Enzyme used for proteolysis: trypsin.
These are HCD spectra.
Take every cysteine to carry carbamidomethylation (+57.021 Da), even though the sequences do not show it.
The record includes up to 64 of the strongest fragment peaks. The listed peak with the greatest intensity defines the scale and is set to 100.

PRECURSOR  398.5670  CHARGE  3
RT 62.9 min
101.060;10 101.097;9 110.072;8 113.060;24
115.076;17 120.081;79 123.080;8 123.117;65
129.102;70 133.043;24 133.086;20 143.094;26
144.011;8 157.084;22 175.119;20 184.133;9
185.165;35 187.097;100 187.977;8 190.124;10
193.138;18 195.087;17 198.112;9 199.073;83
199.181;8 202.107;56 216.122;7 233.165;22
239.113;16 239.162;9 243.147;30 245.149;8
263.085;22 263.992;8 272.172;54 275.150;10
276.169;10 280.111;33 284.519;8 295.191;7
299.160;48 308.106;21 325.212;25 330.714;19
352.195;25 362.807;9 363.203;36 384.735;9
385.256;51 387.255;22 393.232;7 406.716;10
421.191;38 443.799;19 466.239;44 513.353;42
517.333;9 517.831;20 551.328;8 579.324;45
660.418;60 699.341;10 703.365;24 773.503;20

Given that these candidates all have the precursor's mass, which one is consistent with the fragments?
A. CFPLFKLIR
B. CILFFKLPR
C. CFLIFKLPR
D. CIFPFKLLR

C, namely CFLIFKLPR.

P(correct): 0.99
Annotated peaks: 175.12: y1, 272.17: y2, 385.26: y3, 513.35: y4, 660.42: y5, 330.71: y5++, 773.50: y6, 387.26: y6++, 443.80: y7++, 517.33: y8++, 308.11: b2, 421.19: b3, 133.04: a1, 280.11: a2, 120.08: immonium F